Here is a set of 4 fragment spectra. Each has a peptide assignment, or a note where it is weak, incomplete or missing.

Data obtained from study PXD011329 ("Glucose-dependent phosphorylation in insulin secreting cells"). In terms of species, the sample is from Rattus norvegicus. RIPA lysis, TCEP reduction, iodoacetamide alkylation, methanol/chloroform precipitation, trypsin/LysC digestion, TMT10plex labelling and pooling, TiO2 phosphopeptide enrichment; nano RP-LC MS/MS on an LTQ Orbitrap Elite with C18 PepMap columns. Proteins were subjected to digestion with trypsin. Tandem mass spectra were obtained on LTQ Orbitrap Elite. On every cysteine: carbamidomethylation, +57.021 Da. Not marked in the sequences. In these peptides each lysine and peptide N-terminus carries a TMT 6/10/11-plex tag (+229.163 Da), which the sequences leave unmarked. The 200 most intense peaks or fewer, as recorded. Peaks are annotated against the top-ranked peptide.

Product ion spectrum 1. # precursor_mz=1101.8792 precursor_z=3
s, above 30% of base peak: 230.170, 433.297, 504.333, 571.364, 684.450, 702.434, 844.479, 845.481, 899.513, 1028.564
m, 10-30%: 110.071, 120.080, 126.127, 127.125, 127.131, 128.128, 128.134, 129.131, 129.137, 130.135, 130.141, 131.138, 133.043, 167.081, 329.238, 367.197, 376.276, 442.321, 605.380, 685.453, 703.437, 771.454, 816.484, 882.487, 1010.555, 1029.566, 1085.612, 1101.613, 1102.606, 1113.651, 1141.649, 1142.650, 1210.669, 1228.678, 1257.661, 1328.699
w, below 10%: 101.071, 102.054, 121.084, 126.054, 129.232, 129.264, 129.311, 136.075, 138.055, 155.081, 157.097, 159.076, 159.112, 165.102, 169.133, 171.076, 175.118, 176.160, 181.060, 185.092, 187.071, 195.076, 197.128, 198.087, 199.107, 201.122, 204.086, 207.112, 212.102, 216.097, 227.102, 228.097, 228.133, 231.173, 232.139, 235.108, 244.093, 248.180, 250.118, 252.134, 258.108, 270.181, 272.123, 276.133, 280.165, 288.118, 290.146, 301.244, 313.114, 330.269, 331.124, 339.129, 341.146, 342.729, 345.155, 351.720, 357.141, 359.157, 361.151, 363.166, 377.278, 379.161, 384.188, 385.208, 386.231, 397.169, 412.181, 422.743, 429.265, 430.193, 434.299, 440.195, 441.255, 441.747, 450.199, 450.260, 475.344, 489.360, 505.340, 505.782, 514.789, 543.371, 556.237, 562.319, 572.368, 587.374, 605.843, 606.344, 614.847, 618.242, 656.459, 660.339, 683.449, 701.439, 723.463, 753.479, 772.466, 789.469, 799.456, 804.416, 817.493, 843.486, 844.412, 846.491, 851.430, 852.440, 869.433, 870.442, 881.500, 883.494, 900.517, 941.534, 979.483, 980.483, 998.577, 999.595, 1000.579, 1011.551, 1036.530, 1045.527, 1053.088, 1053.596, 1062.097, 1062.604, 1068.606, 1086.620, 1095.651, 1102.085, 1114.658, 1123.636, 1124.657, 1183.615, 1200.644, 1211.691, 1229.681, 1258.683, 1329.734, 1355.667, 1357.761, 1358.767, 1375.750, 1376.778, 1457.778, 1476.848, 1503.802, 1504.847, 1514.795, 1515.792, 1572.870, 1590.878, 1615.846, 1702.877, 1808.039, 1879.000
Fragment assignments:
101.071 imm Q
102.054 imm E
120.080 imm F
121.084 imm F isotope
126.127 tag reporter
127.125 tag reporter
127.131 tag reporter
128.128 tag reporter
128.134 tag reporter
129.131 tag reporter
129.137 tag reporter
130.135 tag reporter
130.141 tag reporter
131.138 tag reporter
133.043 imm C(cam)
157.097 internal-PS-CO
159.076 internal-TG
167.081 internal-PS-H2O
185.092 internal-PS
187.071 internal-GE
198.087 internal-QS-H2O
199.107 internal-PT
201.122 internal-SI
207.112 internal-SF-CO
216.097 internal-QS
228.133 internal-VQ
230.170 tag ion
231.173 tag ion isotope
235.108 internal-SF
244.093 internal-AGD
258.108 internal-GEA
276.133 internal-FQ
288.118 internal-TGE
301.244 a1+
329.238 b1+
331.124 internal-AGDS
345.155 internal-SFQ-H2O
351.720 y5++
359.157 internal-TGEA
363.166 internal-SFQ
376.276 y1+
377.278 y1+ isotope
385.208 internal-PSIS
386.231 y6-H3PO4++
430.193 internal-DSVQ
433.297 y2+
434.299 y2+ isotope
442.321 b2+
450.199 internal-SFQS
450.260 y7-H3PO4++
504.333 y3+
505.340 y3+ isotope
543.371 a3+
571.364 b3+
572.368 b3+ isotope
587.374 y4-H2O+
605.380 y4+
660.339 internal-PSISFQ
684.450 b4+
685.453 b4+ isotope
702.434 y5+
703.437 y5+ isotope
771.454 y6-H3PO4+
816.484 a5+
817.493 a5+ isotope
844.479 b5+
845.481 b5+ isotope
846.491 b5+ 2nd isotope
869.433 y6+
870.442 y6+ isotope
899.513 y7-H3PO4+
900.517 y7-H3PO4+ isotope
941.534 b6+
979.483 y7-H2O+
980.483 y7-H2O+ isotope
998.577 y8-H3PO4+
1010.555 b7-H2O+
1011.551 b7-H2O+ isotope
1028.564 b7+
1029.566 b7+ isotope
1085.612 y9-H3PO4+
1086.620 y9-H3PO4+ isotope
1113.651 a8+
1114.658 a8+ isotope
1123.636 b8-H2O+
1141.649 b8+
1142.650 b8+ isotope
1200.644 y10-H3PO4+
1210.669 b9-H2O+
1228.678 b9+
1229.681 b9+ isotope
1257.661 y11-H3PO4+
1328.699 y12-H3PO4+
1375.750 b10+
1503.802 b11+
First choice: VLELCPSISFQSTGEAGDSVQS[+79.9663]PTAGK (0.99)

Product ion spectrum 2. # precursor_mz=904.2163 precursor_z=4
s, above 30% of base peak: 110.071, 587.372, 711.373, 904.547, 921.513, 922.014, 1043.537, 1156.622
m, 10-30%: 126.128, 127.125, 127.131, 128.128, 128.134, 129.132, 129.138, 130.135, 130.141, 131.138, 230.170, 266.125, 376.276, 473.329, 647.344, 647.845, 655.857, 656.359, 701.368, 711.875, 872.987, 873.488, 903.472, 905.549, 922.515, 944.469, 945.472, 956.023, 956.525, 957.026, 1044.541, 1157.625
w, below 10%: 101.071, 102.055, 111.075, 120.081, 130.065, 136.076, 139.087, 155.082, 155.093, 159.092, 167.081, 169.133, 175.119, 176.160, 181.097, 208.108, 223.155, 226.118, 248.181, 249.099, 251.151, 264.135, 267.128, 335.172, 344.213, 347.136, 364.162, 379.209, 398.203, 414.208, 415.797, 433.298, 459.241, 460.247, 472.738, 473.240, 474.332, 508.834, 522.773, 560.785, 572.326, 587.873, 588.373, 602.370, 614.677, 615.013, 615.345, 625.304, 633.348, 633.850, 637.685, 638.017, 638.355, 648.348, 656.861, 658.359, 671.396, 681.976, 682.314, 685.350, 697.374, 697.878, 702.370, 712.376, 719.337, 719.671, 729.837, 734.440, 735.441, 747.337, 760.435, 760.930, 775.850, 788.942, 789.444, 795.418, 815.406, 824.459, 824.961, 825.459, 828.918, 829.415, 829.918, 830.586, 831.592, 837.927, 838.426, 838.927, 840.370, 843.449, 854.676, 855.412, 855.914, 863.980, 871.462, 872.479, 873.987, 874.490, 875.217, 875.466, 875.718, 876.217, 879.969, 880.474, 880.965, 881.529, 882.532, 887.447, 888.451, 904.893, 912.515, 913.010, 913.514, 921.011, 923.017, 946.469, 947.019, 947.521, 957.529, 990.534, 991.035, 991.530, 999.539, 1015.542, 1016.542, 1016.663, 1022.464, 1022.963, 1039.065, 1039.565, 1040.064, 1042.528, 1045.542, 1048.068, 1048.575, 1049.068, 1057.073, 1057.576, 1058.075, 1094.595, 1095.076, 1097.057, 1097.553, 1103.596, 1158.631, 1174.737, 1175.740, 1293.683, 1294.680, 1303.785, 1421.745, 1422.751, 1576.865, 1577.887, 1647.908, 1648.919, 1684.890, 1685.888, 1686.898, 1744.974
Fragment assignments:
101.071 imm Q
102.055 imm E
110.071 imm H
111.075 imm H isotope
126.128 tag reporter
127.125 tag reporter
127.131 tag reporter
128.128 tag reporter
128.134 tag reporter
129.132 tag reporter
129.138 tag reporter
130.135 tag reporter
130.141 tag reporter
131.138 tag reporter
159.092 imm W
223.155 internal-LH-CO
226.118 internal-QP
230.170 tag ion
251.151 internal-LH
266.125 internal-HQ
267.128 internal-HQ isotope
344.213 b1+
376.276 y1+
379.209 internal-LHQ
415.797 y3++
459.241 b2+
460.247 b2+ isotope
473.329 y2+
474.332 y2+ isotope
508.834 y4++
572.326 b3+
614.677 y13+++
615.013 y13+++ isotope
615.345 y13+++ 2nd isotope
647.344 b9++
647.845 b9++ isotope
648.348 b9++ 2nd isotope
701.368 b4+
702.370 b4+ isotope
711.373 b10++
711.875 b10++ isotope
712.376 b10++ 2nd isotope
760.435 y9++
760.930 y9++ isotope
788.942 y10++
789.444 y10++ isotope
824.459 y11++
824.961 y11++ isotope
825.459 y11++ 2nd isotope
830.586 y3+
831.592 y3+ isotope
837.927 b13-H3PO4++
838.426 b13-H3PO4++ isotope
838.927 b13-H3PO4++ 2nd isotope
863.980 y12-H2O++
872.987 y12++
873.488 y12++ isotope
873.987 y12++ 2nd isotope
874.490 y12++ 3rd isotope
887.447 b5+
888.451 b5+ isotope
912.515 y13-H2O++
913.010 y13-H2O++ isotope
913.514 y13-H2O++ 2nd isotope
921.513 y13++
922.014 y13++ isotope
922.515 y13++ 2nd isotope
923.017 y13++ 3rd isotope
944.469 b6+
945.472 b6+ isotope
946.469 b6+ 2nd isotope
956.023 y14-H3PO4++
956.525 y14-H3PO4++ isotope
957.026 y14-H3PO4++ 2nd isotope
957.529 y14-H3PO4++ 3rd isotope
999.539 y15-H3PO4++
1015.542 a7+
1016.542 a7+ isotope
1016.663 y4+
1042.528 b18-H3PO4++
1043.537 b7+
1044.541 b7+ isotope
1045.542 b7+ 2nd isotope
1048.068 y16-H3PO4++
1048.575 y16-H3PO4++ isotope
1049.068 y16-H3PO4++ 2nd isotope
1097.057 y16++
1097.553 y16++ isotope
1156.622 b8+
1157.625 b8+ isotope
1158.631 b8+ 2nd isotope
1174.737 y6+
1175.740 y6+ isotope
1293.683 b9+
1294.680 b9+ isotope
1303.785 y7+
1421.745 b10+
1422.751 b10+ isotope
1576.865 y10+
1647.908 y11+
1648.919 y11+ isotope
1744.974 y12+
First choice: NDIEWGVLHQPSS[+79.9663]PPAGSEEGTWKPK (0.90); or NDIEWGVLHQPS[+79.9663]SPPAGSEEGTWKPK (0.05)
Localization is not certain.

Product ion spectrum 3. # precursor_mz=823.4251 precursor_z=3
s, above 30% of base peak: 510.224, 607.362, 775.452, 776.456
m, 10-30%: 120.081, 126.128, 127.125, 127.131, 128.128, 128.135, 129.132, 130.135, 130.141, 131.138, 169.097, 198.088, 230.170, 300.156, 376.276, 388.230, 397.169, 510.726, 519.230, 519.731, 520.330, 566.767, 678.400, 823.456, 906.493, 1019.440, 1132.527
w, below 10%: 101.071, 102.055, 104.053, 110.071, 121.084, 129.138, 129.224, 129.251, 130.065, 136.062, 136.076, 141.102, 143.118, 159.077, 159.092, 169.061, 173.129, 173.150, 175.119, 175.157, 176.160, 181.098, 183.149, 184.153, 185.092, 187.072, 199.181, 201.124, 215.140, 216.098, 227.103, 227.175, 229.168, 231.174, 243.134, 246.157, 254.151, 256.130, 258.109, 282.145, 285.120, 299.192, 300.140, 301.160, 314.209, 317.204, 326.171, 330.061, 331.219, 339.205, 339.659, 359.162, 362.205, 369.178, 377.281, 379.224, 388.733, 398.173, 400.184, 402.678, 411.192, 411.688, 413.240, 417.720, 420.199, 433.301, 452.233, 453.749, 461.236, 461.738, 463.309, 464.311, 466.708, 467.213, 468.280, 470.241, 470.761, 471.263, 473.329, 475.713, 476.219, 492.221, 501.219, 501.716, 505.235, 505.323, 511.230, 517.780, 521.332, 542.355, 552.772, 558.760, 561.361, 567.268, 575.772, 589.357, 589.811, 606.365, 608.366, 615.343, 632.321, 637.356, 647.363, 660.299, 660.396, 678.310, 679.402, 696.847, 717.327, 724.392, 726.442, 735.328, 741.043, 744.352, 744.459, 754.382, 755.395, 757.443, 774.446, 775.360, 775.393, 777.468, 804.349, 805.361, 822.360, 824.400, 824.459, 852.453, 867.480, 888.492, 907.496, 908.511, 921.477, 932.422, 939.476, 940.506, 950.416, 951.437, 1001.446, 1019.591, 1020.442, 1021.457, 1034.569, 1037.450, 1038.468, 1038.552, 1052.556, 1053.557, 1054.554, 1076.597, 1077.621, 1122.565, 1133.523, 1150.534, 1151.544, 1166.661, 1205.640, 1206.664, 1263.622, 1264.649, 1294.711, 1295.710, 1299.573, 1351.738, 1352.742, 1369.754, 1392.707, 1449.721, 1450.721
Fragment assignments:
101.071 imm Q
102.055 imm E
104.053 imm M
126.128 tag reporter
127.125 tag reporter
127.131 tag reporter
128.128 tag reporter
128.135 tag reporter
129.132 tag reporter
129.138 tag reporter
130.135 tag reporter
130.141 tag reporter
131.138 tag reporter
141.102 internal-PA-CO
159.077 internal-AS
169.061 internal-EG-H2O
169.097 internal-PA
173.129 internal-SL-CO
185.092 internal-PS
187.072 internal-EG
198.088 internal-SQ-H2O
199.181 internal-LL-CO
201.124 internal-SL
215.140 internal-LE-CO
216.098 internal-SQ
227.175 internal-LL
230.170 tag ion
231.174 tag ion isotope
243.134 internal-LE
256.130 internal-PAS
282.145 internal-PPS
300.140 internal-MPA
300.156 internal-LEG
301.160 internal-LEG isotope
314.209 internal-SLL
369.178 a1+
376.276 y1+
377.281 y1+ isotope
379.224 y6-H2O++
388.230 y6++
388.733 y6++ isotope
397.169 b1+
398.173 b1+ isotope
400.184 internal-PASGS
413.240 internal-LLEG
453.749 y7++
463.309 y2+
464.311 y2+ isotope
520.330 y3+
521.332 y3+ isotope
589.357 y4-H2O+
607.362 y4+
608.366 y4+ isotope
637.356 b5-H3PO4+
660.299 b4-H2O+
678.310 b4+
678.400 y5+
679.402 y5+ isotope
735.328 b5+
757.443 y6-H2O+
775.452 y6+
776.456 y6+ isotope
804.349 b6-H2O+
906.493 y7+
907.496 y7+ isotope
939.476 b8-H3PO4+
950.416 b7+
1019.440 b8-H2O+
1020.442 b8-H2O+ isotope
1037.450 b8+
1052.556 b9-H3PO4+
1053.557 b9-H3PO4+ isotope
1054.554 b9-H3PO4+ 2nd isotope
1076.597 y9+
1132.527 b9-H2O+
1133.523 b9-H2O+ isotope
1150.534 b9+
1151.544 b9+ isotope
1205.640 y10+
1263.622 b10+
First choice: S[+79.9663]PPSGSQSLLEGIMPASGSK (0.95)

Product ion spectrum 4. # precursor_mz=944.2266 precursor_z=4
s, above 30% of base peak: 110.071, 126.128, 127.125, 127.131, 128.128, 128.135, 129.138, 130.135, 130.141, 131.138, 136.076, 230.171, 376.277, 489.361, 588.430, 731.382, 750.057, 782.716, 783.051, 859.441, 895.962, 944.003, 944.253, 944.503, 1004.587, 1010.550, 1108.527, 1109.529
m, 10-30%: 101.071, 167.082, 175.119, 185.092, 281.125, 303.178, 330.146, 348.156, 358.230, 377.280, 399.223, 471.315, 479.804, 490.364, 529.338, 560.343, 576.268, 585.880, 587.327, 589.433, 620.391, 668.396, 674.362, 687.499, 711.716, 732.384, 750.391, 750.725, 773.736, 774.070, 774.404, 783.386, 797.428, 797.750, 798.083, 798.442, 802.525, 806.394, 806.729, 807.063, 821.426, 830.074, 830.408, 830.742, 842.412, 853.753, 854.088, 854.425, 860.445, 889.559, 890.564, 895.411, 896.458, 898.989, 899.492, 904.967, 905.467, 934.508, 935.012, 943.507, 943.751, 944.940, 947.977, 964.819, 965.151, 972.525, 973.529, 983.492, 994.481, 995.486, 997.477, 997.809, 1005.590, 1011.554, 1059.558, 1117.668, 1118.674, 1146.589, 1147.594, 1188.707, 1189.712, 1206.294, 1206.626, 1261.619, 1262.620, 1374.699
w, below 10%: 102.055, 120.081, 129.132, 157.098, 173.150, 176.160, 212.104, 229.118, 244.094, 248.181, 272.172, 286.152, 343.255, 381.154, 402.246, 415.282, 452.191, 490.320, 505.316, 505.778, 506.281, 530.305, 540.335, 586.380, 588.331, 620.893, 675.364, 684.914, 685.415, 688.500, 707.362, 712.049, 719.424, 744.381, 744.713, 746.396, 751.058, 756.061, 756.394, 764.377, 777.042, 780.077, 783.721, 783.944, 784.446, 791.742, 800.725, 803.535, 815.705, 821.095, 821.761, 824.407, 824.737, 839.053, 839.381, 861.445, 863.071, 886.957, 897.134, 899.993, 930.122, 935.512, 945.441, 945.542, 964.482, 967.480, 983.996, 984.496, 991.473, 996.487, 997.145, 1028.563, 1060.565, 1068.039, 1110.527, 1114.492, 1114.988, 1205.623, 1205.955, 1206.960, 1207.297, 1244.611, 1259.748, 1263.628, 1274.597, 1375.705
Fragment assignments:
101.071 imm Q
102.055 imm E
110.071 imm H
126.128 tag reporter
127.125 tag reporter
127.131 tag reporter
128.128 tag reporter
128.135 tag reporter
129.132 tag reporter
129.138 tag reporter
130.135 tag reporter
130.141 tag reporter
131.138 tag reporter
230.171 tag ion
343.255 b1+
376.277 y1+
377.280 y1+ isotope
381.154 internal-HQD
415.282 b3++
452.191 internal-AHQD
479.804 b4++
489.361 y2+
490.364 y2+ isotope
529.338 b5++
585.880 b6++
586.380 b6++ isotope
588.430 y3+
589.433 y3+ isotope
620.391 b7-H3PO4++
620.893 b7-H3PO4++ isotope
684.914 b8-H3PO4++
685.415 b8-H3PO4++ isotope
687.499 y4+
688.500 y4+ isotope
802.525 y5+
803.535 y5+ isotope
839.053 b17+++
839.381 b17+++ isotope
889.559 y6+
890.564 y6+ isotope
947.977 b12-H3PO4++
983.492 b13-H3PO4++
983.996 b13-H3PO4++ isotope
984.496 b13-H3PO4++ 2nd isotope
1004.587 y7+
1005.590 y7+ isotope
1117.668 y8+
1118.674 y8+ isotope
1188.707 y9+
1189.712 y9+ isotope
1244.611 b18-H3PO4++
1259.748 y10+
First choice: IKEEVLS[+79.9663]ES[+79.9663]ETEAHQDAAALDSDVVIK (0.65); or IKEEVLS[+79.9663]ESET[+79.9663]EAHQDAAALDSDVVIK (0.35)
Localization is not certain.